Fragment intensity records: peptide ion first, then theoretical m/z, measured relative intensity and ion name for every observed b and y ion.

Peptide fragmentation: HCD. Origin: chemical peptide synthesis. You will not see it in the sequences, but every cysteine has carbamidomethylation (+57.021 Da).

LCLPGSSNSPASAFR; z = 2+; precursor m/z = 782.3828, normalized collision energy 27
175.119 = 2.0 y1+
274.122 = 51.0 b2+
322.187 = 2.0 y2+
387.206 = 24.0 b3+
480.257 = 2.0 y4+
589.283 = 100.0 y12++
628.312 = 2.0 b6+
645.826 = 44.0 y13++
648.346 = 9.0 y6+
735.378 = 5.0 y7+
849.421 = 5.0 y8+
916.419 = 2.0 b9+
936.453 = 8.0 y9+
1023.485 = 4.0 y10+
1080.507 = 8.0 y11+
1177.560 = 99.0 y12+
1290.644 = 10.0 y13+

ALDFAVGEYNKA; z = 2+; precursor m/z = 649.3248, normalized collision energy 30
185.128 = 52.0 b2+
218.150 = 16.0 y2+
300.155 = 84.0 b3+
332.193 = 23.0 y3+
447.224 = 15.0 b4+
495.256 = 23.0 y4+
518.261 = 25.0 b5+
617.329 = 7.0 b6+
624.299 = 9.0 y5+
681.320 = 100.0 y6+
780.389 = 69.0 y7+
851.426 = 52.0 y8+
998.494 = 31.0 y9+
1113.521 = 55.0 y10+

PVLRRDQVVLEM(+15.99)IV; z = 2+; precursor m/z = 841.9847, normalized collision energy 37
197.128 = 13.0 b2+
231.170 = 8.0 y2+
433.254 = 11.0 b7++
466.314 = 4.0 b4+
482.788 = 10.0 b8++
532.322 = 20.0 b9++
588.864 = 18.0 b10++
620.332 = 3.0 y5+
653.385 = 100.0 b11++
726.903 = 12.0 b12++
737.442 = 32.0 b6+
783.445 = 4.0 b13++

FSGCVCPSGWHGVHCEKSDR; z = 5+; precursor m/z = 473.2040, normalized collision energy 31
169.096 = 2.0 y4+++
175.119 = 36.0 y1+
235.108 = 16.0 b2+
292.129 = 3.0 b3+
377.178 = 10.0 y3+
397.677 = 12.0 y6++
408.856 = 12.0 y10+++
452.160 = 38.0 b4+
466.206 = 27.0 y7++
470.883 = 2.0 y11+++
489.890 = 9.0 y12+++
505.273 = 16.0 y4+
515.740 = 3.0 y8++
518.900 = 28.0 y13+++
544.251 = 34.0 y9++
551.251 = 100.0 y14+++
604.595 = 5.0 y15+++
612.781 = 55.0 y10++
634.315 = 16.0 y5+
705.820 = 9.0 y11++
734.331 = 32.0 y12++
777.847 = 60.0 y13++
794.346 = 30.0 y6+
931.405 = 18.0 y7+
1030.474 = 6.0 y8+
1087.495 = 21.0 y9+
1224.554 = 2.0 y10+

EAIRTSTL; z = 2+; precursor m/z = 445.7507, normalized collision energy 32
132.102 = 100.0 y1+
201.087 = 17.0 b2+
233.150 = 49.0 y2+
289.169 = 5.0 y5++
470.272 = 12.0 b4+
577.330 = 48.0 y5+
658.352 = 26.0 b6+
690.414 = 76.0 y6+
759.400 = 31.0 b7+
761.452 = 24.0 y7+